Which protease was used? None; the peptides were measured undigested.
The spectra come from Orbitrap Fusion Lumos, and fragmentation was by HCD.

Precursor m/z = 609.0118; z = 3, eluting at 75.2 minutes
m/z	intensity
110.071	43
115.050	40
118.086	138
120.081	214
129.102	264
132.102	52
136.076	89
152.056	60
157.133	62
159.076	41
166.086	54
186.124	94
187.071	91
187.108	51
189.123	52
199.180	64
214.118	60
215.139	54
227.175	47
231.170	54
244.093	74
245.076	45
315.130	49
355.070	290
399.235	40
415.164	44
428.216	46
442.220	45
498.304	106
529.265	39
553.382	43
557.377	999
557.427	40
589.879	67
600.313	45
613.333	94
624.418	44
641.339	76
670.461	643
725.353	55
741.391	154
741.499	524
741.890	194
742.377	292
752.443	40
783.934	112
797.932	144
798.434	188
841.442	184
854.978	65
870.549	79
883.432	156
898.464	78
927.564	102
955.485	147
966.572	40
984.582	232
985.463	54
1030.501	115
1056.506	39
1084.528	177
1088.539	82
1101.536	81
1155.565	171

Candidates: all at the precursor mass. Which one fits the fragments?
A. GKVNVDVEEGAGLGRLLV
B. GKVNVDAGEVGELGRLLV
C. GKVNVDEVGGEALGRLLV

GKVNVDEVGGEALGRLLV, labeled C. Per candidate, the matched b and y ions number 13 for A, 11 for B and 20 for C.

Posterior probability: 99%
Annotation: int(GG) (115.05), y1 (118.09), int(GE-CO) (159.08), b2 (186.12), int(GE) (187.07), int(LL-CO) (199.18), int(VN) (214.12), int(LL) (227.18), y2 (231.17), int(GGE) (244.09), int(DE) (245.08), int(GGEA) (315.13), b4 (399.24), int(VNVD) (428.22), b5 (498.30), y5 (557.38), b6 (613.33), y6 (670.46), b7-NH3 (725.35), b15++ (741.39), y7 (741.50), b15++ isotope (741.89), b7 (742.38), b16++ (797.93), b16++ isotope (798.43), b8 (841.44), y8 (870.55), b9 (898.46), y9 (927.56), b10 (955.49), y10-H2O (966.57), y10 (984.58), b11 (1084.53), b12 (1155.57)